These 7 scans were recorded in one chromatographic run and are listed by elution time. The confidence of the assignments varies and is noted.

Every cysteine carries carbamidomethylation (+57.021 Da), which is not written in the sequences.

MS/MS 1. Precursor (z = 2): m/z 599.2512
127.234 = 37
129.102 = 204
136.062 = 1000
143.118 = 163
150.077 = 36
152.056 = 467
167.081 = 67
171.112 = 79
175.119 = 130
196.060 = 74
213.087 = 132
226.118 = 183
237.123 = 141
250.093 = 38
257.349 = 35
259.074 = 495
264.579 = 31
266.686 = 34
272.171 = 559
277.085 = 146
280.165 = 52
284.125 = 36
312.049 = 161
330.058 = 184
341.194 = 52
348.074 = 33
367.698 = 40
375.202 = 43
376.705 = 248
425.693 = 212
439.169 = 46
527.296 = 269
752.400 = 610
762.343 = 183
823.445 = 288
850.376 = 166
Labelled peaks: 175.12 [y1 +R], 272.17 [y2 +P], 439.17 [y3 +S(ph)], 850.38 [y7], 425.69 [y7²⁺], 277.09 [b2 +EM(ox)], 341.19 [y3-H3PO4], 527.30 [y5-H3PO4], 752.40 [y7-H3PO4], 376.71 [y7-H3PO4²⁺], 823.45 [y8-H3PO4], 213.09 [b2-CH4SO], 259.07 [b2-H2O], 284.13 [b3-CH4SO], 226.12 [internal PQ]
Proposed peptide: EM(ox)APQSVS(ph)PR (99%)
Precursor error: -1.5 ppm | Order not fixed by the main ion series: E1-M2, P4-V7

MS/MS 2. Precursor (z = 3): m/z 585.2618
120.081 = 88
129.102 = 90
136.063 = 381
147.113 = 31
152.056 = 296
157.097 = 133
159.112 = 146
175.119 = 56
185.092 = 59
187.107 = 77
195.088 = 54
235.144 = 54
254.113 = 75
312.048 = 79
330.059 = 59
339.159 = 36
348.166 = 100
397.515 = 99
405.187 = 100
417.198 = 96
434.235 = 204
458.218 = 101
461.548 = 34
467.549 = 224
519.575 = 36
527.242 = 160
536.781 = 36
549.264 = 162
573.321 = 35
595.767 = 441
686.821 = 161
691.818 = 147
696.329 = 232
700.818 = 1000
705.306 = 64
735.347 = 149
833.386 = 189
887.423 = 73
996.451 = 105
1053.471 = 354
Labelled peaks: 175.12 [y1 +R], 434.24 [y4 +TAS], 549.26 [y5 +D], 696.33 [y6 +F], 833.39 [y7 +H], 417.20 [y7²⁺], 996.45 [y8 +Y], 1053.47 [y9 +G], 527.24 [y9²⁺], 595.77 [y10²⁺ +H], 187.11 [b2 +VS], 686.82 [y12-H3PO4²⁺], 735.35 [y13-H3PO4²⁺], 159.11 [a2], 157.10 [internal SP-CO], 185.09 [internal SP], 195.09 [internal HG], 120.08 [immonium F]
Proposed peptide: VSPS(ph)IHGYHFDTASR (99%)
Precursor error: +0.8 ppm | Order not fixed by the main ion series: V1-S2, P3-I5, T12-S14

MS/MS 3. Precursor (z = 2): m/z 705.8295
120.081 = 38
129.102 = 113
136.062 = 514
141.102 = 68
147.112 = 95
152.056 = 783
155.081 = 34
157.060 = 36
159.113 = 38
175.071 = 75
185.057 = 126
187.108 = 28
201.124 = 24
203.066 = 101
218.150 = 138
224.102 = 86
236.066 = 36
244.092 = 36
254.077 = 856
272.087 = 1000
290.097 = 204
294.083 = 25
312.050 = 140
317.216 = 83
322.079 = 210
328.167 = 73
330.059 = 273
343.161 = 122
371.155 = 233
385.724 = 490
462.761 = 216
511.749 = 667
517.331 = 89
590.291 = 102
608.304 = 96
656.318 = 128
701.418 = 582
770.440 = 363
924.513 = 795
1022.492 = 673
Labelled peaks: 147.11 [y1 +K], 218.15 [y2 +A], 317.22 [y3 +V], 517.33 [y5 +SI], 701.42 [y7 +PS], 1022.49 [y10 +PGS(ph)], 511.75 [y10²⁺], 203.07 [b2 +DS], 290.10 [b3 +S], 129.10 [y1-H2O], 201.12 [y2-NH3], 770.44 [y8-H3PO4], 385.72 [y8-H3PO4²⁺], 924.51 [y10-H3PO4], 462.76 [y10-H3PO4²⁺], 185.06 [b2-H2O], 272.09 [b3-H2O], 371.16 [b4-H2O], 175.07 [a2], 155.08 [internal PG], 159.11 [internal SV-CO], 187.11 [internal SV], 322.08 [internal PGS(ph)]
Proposed peptide: DSSVPGS(ph)PSSIVAK (99%)
Precursor error: +0.4 ppm | Order not fixed by the main ion series: D1-S2, P5-S7, P8-S9, S10-I11

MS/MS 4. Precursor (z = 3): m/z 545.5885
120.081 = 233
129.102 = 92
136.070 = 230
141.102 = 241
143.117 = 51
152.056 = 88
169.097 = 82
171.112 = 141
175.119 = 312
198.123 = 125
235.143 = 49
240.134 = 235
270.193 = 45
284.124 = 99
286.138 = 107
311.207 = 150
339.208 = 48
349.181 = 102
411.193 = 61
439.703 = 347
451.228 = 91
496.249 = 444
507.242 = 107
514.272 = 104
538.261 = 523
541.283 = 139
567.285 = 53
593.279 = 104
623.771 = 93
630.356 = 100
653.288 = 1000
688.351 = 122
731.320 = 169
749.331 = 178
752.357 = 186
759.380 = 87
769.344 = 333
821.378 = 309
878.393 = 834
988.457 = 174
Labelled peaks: 175.12 [y1 +R], 349.18 [y3 +SS], 496.25 [y4 +F], 567.29 [y5 +A], 769.34 [y7 +DS], 270.19 [b2 +RL], 593.28 [b5 +S(ph)GV], 731.32 [y14-NH3²⁺], 339.21 [b3-H3PO4], 749.33 [b7-H2O], 120.08 [immonium F]
Proposed peptide: RLS(ph)GVSSVDSAFSSR (90%) / RLSGVS(ph)SVDSAFSSR (5%)
Precursor error: -1.5 ppm | Order not fixed by the main ion series: R1-L2, S3-V5, S6-V8, D9-S10

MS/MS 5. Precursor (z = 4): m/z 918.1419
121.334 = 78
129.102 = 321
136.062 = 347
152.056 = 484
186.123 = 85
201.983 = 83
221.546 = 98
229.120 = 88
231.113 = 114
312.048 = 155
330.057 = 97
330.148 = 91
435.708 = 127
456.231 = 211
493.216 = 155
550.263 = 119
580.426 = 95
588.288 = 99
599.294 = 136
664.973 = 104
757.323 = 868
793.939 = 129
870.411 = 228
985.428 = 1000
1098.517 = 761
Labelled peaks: 456.23 [y4], 757.32 [y7 +GED], 870.41 [y8 +L], 435.71 [y8²⁺], 985.43 [y9 +D], 493.22 [y9²⁺], 1098.52 [y10 +I], 599.29 [y11²⁺ +V], 186.12 [b2 +GK], 229.12 [internal LD]
Proposed peptide: GKDETDS(ph)PTVHLGLDS(ph)DSESELVIDLGEDHSGR (10%) / GKDETDS(ph)PTVHLGLDSDSES(ph)ELVIDLGEDHSGR (10%) / GKDETDS(ph)PTVHLGLDSDS(ph)ESELVIDLGEDHSGR (10%)

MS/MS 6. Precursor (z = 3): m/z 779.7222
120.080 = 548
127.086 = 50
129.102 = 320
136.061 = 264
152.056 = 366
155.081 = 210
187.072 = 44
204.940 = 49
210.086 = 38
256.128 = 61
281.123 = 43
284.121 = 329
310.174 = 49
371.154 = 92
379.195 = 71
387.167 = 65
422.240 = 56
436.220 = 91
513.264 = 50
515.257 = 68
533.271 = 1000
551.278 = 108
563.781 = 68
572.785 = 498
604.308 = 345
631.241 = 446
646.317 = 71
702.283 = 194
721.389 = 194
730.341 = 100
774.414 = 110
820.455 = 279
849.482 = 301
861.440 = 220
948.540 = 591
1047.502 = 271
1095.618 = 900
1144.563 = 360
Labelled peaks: 310.17 [y2 +YK], 631.24 [y5 +PGS(ph)], 702.28 [y6 +A], 849.48 [b8], 948.54 [b9 +V], 1095.62 [b10 +F], 129.10 [y1-H2O], 379.20 [y3-H3PO4], 436.22 [y4-H3PO4], 533.27 [y5-H3PO4], 604.31 [y6-H3PO4], 774.41 [y8-H3PO4], 861.44 [y9-H3PO4], 1047.50 [y11-H3PO4], 1144.56 [y12-H3PO4], 572.79 [y12-H3PO4²⁺], 646.32 [y13-H3PO4²⁺], 127.09 [internal PG-CO], 155.08 [internal PG], 187.07 [internal EG], 284.12 [internal PGE], 371.15 [internal PGES], 422.24 [internal PPNL], 551.28 [internal PPNLE], 120.08 [immonium F]
Proposed peptide: KPPNLEGIVFPGESGLAPGS(ph)YK (99%)
Precursor error: -0.3 ppm | Order not fixed by the main ion series: K1-I8, P11-L16, P18-S20, Y21-K22

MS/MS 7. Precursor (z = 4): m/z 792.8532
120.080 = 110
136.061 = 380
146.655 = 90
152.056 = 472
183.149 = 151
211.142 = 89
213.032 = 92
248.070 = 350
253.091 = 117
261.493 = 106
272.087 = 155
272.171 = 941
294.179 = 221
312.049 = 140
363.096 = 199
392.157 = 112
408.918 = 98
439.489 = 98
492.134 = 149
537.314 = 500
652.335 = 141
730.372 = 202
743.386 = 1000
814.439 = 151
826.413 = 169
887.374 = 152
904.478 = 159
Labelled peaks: 272.17 [y2 +PR], 887.37 [y7], 248.07 [b2 +SC], 363.10 [b3 +D], 492.13 [b4 +E], 537.31 [y5-H3PO4], 652.34 [y6-H3PO4]
Proposed peptide: SCDEPLTPPPHS(ph)PTSMLQLIHDPVS(ph)PR (40%) / SCDEPLT(ph)PPPHSPTSMLQLIHDPVS(ph)PR (35%) / SCDEPLTPPPHSPTS(ph)MLQLIHDPVS(ph)PR (10%)

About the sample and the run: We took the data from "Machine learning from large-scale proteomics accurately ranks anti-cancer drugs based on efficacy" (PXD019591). Taxon: Homo sapiens. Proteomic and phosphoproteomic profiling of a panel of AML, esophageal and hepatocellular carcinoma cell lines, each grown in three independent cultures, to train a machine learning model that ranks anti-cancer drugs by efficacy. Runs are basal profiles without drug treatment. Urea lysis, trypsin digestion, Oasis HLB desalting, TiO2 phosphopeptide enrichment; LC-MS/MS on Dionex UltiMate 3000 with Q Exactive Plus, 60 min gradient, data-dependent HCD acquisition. Experimental condition: material: cancer cell line. Peptides were produced with trypsin as the protease. Spectra from Q Exactive Plus.